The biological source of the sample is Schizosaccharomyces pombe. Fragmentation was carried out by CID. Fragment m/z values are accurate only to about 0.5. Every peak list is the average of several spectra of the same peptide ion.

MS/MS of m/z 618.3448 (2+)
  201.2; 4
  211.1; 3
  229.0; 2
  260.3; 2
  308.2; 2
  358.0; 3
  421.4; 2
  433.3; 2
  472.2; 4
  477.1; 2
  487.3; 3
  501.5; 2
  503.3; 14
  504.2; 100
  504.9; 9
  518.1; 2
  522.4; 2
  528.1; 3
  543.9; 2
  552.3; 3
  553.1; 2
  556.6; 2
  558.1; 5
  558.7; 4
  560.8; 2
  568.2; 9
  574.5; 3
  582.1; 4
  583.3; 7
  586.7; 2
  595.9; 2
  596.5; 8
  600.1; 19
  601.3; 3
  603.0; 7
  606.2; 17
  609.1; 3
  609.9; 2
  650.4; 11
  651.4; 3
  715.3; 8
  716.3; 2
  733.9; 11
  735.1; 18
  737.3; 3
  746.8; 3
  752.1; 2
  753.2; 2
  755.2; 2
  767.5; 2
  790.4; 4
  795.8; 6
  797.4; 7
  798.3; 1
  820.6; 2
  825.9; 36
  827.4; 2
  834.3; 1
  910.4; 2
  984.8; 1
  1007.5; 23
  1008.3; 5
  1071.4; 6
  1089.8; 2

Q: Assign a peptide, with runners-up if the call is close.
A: EVPLFFGWIK (prob. 0.99)

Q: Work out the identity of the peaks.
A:
mz,ion
201.2,a2
211.1,b2-H2O
229.0,b2
260.3,y2
503.3,y4
504.2,y8^2
568.2,b5-H2O
650.4,y5
651.4,y5 13C
715.3,b6-H2O
716.3,b6-H2O 13C
790.4,b7
797.4,y6
798.3,y6 13C
1007.5,y8